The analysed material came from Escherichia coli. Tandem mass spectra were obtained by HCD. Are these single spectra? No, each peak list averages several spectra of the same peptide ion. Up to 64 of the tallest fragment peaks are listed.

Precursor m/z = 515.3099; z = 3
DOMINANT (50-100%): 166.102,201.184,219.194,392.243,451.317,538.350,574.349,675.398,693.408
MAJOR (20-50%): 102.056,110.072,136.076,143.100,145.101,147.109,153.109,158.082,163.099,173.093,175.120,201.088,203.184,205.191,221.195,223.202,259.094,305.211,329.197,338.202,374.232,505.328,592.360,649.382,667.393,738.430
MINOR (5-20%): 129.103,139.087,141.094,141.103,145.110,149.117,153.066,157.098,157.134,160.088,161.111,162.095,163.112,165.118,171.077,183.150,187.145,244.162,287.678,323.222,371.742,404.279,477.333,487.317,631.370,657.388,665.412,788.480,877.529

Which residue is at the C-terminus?
It is lysine (K).

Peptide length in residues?
It contains 9 residues.

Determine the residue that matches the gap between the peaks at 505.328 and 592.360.
A residue mass of 87.032, that of serine (S), matches the observed gap of 87.032.

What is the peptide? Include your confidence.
{"[+304.2054]-SISTIAESK[+304.2054]": 0.99}

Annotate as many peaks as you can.
102.056 -> immonium E | 305.211 -> whole tag | 392.243 -> b1 | 451.317 -> y1 | 477.333 -> a2 | 487.317 -> b2-H2O | 505.328 -> b2 | 538.350 -> y2 | 574.349 -> b3-H2O | 592.360 -> b3 | 649.382 -> y3-H2O | 665.412 -> a4 | 667.393 -> y3 | 675.398 -> b4-H2O | 693.408 -> b4 | 738.430 -> y4 | 788.480 -> b5-H2O | 877.529 -> b6

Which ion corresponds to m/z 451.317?
The peak at m/z 451.317 is the ion y1, which here means the last residue (K), charge 1+.

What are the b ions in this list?
b1, b2, b3, b4 and b6.